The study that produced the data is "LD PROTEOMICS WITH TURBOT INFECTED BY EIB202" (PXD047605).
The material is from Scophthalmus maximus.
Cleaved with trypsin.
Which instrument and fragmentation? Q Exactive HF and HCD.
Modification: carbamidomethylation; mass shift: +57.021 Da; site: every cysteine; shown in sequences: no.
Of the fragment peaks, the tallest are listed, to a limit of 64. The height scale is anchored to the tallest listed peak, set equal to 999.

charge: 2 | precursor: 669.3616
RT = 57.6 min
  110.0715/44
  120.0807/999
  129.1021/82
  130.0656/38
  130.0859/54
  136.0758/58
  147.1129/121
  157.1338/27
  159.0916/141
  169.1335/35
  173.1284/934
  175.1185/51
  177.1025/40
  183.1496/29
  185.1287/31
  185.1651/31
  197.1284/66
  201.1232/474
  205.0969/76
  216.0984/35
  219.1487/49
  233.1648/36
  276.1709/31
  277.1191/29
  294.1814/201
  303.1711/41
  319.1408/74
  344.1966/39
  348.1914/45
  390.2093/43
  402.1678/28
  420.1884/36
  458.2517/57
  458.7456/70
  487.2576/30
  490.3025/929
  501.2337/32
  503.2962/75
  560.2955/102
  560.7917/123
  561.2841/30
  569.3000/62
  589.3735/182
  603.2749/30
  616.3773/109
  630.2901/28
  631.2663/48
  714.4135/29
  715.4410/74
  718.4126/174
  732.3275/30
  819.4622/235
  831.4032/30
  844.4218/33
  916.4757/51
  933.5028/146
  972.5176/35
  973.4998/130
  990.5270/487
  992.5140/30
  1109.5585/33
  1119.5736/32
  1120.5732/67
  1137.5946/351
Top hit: SLFGNTEVPVFK
Assignment confidence: 0.99
Molecular formula: C63H96N14O18; Theoretical neutral mass: 1336.7027 Da; Bonds covered: 9 of 11; Precursor neutral mass: 1336.709 Da; Order taken from the database: S1-L2, P9-V10
Fragment assignments:
imm. F: 120.0807
y1-H2O: 129.1021
y1-NH3: 130.0859
y1: 147.1129
internal VP-CO: 169.1335
a2: 173.1284
internal FG-CO: 177.1025
internal VP: 197.1284
b2: 201.1232
internal FG: 205.0969
internal NT: 216.0984
y2-H2O: 276.1709
y2: 294.1814
internal FGN: 319.1408
internal PVF: 344.1966
b3: 348.1914
internal FGNT: 420.1884
y8-H2O^2+: 458.2517
y8-NH3^2+: 458.7456
y9-NH3^2+: 487.2576
y4: 490.3025
y10-H2O^2+: 560.2955
y10-NH3^2+: 560.7917
y10^2+: 569.3000
y5: 589.3735
b6-NH3: 603.2749
y6: 718.4126
y7: 819.4622
y8-NH3: 916.4757
y8: 933.5028
y9-H2O: 972.5176
y9-NH3: 973.4998
y9: 990.5270
y10-H2O: 1119.5736
y10-NH3: 1120.5732
y10: 1137.5946